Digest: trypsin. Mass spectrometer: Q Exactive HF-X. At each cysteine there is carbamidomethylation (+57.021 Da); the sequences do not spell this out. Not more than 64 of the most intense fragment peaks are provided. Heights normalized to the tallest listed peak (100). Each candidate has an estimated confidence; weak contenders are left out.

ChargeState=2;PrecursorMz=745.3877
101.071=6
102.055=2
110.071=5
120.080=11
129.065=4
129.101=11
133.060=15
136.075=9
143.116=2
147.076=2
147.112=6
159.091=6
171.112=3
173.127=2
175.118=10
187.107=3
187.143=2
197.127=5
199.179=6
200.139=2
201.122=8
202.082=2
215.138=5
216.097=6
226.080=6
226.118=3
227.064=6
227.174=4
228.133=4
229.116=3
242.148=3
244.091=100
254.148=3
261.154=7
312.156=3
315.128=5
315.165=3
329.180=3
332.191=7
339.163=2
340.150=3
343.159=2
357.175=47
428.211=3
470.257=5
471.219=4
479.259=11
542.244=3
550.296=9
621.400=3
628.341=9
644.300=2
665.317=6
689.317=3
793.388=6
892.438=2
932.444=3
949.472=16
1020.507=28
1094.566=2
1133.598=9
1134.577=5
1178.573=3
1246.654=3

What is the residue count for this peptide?
Length: 14 residues.

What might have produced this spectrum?
DQLIAGVQDAFANK
ID confidence: high

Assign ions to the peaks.
101.071 [imm. Q] | 120.080 [imm. F] | 129.065 [internal AG] | 129.101 [y1-H2O] | 147.112 [y1] | 199.179 [internal LI-CO] | 200.139 [internal VQ-CO] | 216.097 [a2] | 226.080 [b2-H2O] | 227.064 [b2-NH3] | 227.174 [internal LI] | 228.133 [internal VQ] | 242.148 [internal QL] | 244.091 [b2] | 261.154 [y2] | 315.128 [internal QDA] | 315.165 [y3-NH3] | 329.180 [a3] | 332.191 [y3] | 339.163 [b3-H2O] | 340.150 [b3-NH3] | 343.159 [internal VQD] | 357.175 [b3] | 470.257 [b4] | 479.259 [y4] | 550.296 [y5] | 665.317 [y6] | 793.388 [y7] | 892.438 [y8] | 932.444 [y9-NH3] | 949.472 [y9] | 1020.507 [y10] | 1133.598 [y11] | 1246.654 [y12]